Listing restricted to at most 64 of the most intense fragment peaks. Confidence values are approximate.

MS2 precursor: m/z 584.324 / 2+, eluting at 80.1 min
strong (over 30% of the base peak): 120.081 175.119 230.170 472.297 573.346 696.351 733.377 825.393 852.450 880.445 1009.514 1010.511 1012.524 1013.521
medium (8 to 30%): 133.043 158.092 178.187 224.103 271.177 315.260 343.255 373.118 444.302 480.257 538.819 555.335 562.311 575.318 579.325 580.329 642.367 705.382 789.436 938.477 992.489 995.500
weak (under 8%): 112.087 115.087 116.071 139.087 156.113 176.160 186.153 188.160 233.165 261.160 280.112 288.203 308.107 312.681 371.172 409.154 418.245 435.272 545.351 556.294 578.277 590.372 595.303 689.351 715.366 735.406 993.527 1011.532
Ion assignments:
| m/z | ion |
|---|---|
| 175.119 | y1+ +R |
| 288.203 | y2+ +L |
| 435.272 | y3+ +F |
| 595.303 | y4+ +C(cam) |
| 696.351 | y5+ +T |
| 825.393 | y6+ +E |
| 343.255 | b1+ +(tmt)-L |
| 472.297 | b2+ +E |
| 573.346 | b3+ +T |
| 733.377 | b4+ +C(cam) |
| 880.445 | b5+ +F |
| 993.527 | b6+ +L |
| 158.092 | y1-NH3+ |
| 271.177 | y2-NH3+ |
| 418.245 | y3-NH3+ |
| 578.277 | y4-NH3+ |
| 555.335 | b3-H2O+ |
| 715.366 | b4-H2O+ |
| 315.260 | a1+ |
| 444.302 | a2+ |
| 545.351 | a3+ |
| 705.382 | a4+ |
| 852.450 | a5+ |
| 575.318 | parent-H2O++ |
| 233.165 | internal FL-CO |
| 261.160 | internal FL |
| 280.112 | internal C(cam)F-CO |
| 308.107 | internal C(cam)F |
| 409.154 | internal TC(cam)F |
| 112.087 | R-NH3 immonium |
| 120.081 | F immonium |
| 133.043 | C(cam) immonium |
| 230.170 | intact tag |
Candidates:
1. (tmt)-LETC(cam)FLR, high
Elemental formula: C49[13C]4H87N12[15N]O14S
Calculated mass: 1166.6321 Da
Share of listed intensity explained: 59%
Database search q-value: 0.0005
Source protein: Fibrillin-1 (FBN1, P35555)
Residues: 955-961
Taxon: Homo sapiens
Observed mass: 1166.633 Da
Residues whose order the peaks leave open: none

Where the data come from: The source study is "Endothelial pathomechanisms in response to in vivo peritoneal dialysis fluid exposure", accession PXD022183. The sample derives from Homo sapiens. Proteins were cut into peptides with trypsin. The fragmentation method was HCD, and the measurements were made on Q Exactive.